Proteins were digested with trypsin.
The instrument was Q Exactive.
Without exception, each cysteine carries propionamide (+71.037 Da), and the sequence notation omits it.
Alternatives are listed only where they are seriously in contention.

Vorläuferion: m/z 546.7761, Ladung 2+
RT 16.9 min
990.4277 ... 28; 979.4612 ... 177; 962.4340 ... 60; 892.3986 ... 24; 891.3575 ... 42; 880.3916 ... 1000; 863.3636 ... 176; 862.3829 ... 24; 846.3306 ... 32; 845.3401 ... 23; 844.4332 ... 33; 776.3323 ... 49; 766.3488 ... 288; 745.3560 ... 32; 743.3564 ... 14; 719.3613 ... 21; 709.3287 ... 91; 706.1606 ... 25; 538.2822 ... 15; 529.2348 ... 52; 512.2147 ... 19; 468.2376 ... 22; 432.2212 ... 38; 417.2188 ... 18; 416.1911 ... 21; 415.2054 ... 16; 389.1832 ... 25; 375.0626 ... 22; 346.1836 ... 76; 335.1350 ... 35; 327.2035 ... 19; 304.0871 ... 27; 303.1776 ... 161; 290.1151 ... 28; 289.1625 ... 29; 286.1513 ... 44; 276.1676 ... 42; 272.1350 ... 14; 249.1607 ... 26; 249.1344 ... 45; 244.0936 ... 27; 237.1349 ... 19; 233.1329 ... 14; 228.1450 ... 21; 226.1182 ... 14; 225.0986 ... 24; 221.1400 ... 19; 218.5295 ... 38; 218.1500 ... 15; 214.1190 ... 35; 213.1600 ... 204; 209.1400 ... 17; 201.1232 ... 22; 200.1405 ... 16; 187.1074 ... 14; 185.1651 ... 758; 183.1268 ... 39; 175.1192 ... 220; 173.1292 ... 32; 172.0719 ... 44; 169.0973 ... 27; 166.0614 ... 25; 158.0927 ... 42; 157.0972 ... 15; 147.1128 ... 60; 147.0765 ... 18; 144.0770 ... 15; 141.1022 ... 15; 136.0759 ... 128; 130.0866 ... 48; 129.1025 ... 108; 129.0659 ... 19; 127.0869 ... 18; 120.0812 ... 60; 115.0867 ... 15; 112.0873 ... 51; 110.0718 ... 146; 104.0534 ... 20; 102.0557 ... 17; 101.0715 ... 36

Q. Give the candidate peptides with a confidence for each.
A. IVNGYNEQR (confidence 0.99)

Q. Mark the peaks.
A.
101.0715,Q immonium
102.0557,E immonium
112.0873,R-NH3 immonium
136.0759,Y immonium
144.0770,NG-CO internal
158.0927,y1-NH3
172.0719,NG internal
175.1192,y1
185.1651,a2
213.1600,b2
214.1190,VN internal
244.0936,NE internal
286.1513,y2-NH3
303.1776,y2
327.2035,b3
335.1350,NGY internal
432.2212,y3
529.2348,y4-NH3
709.3287,y5
766.3488,y6
862.3829,y7-H2O
863.3636,y7-NH3
880.3916,y7
962.4340,y8-NH3
979.4612,y8

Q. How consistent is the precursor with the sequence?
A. Calculation gives m/z 546.7753, hence an error of +1.5 ppm.

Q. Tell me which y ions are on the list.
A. y1, y2, y3, y5, y6, y7 and y8.

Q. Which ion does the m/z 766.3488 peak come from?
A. mz=766.3488; ion=y6; description=the last 6 residues (GYNEQR), charge 1+